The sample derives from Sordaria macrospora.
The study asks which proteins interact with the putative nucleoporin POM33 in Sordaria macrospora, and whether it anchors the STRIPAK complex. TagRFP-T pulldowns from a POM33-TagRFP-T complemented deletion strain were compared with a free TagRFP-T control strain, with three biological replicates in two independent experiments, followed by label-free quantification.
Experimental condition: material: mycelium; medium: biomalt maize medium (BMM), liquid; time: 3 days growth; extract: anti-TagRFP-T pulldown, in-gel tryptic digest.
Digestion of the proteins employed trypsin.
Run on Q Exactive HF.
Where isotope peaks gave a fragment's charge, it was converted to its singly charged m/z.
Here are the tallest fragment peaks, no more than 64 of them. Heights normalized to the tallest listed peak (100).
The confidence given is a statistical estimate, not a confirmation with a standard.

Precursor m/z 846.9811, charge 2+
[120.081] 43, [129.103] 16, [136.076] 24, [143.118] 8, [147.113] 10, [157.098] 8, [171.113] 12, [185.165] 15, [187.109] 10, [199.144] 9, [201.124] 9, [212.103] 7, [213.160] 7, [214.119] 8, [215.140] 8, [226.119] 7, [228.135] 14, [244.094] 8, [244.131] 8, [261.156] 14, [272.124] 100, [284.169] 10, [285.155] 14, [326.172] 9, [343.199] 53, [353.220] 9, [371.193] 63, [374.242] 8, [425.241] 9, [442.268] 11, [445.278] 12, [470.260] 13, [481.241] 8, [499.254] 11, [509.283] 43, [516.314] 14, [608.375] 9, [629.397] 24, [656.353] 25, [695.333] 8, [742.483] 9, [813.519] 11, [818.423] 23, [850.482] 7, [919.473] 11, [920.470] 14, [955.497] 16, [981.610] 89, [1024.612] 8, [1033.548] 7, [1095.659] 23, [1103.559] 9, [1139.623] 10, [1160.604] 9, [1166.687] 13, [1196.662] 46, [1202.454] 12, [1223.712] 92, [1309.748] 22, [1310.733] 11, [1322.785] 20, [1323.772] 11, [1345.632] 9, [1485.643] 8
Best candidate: VGDVVGANPAAILAALNK
Chance of being right: 90%
Mods: none | Calculated monoisotopic mass: 1691.9570 Da | Precursor error: -5.5 ppm | Bonds covered: 15 of 17 | Source protein: Thioredoxin domain-containing protein (SMACR_04684, A0A8S8ZNI7) | Taxon: Sordaria macrospora | Stretches of unproven order: V1-G2, P9-A10
Matched peaks:
  272.124 b3
  1223.712 y13
  981.610 y10
  371.193 b4
  343.199 a4
  629.397 y6
  1095.659 y11
  1322.785 y14
  129.103 a2
  516.314 y5
  228.135 int. LN
  261.156 y2
  1166.687 y12
  470.260 b5
  445.278 y4
  442.268 a5
  813.519 y8
  147.113 y1
  353.220 int. PAAI
  199.144 int. VV
  742.483 y7
  157.098 b2
  374.242 y3
  244.131 a3
  695.333 b8-NH3
  212.103 int. NP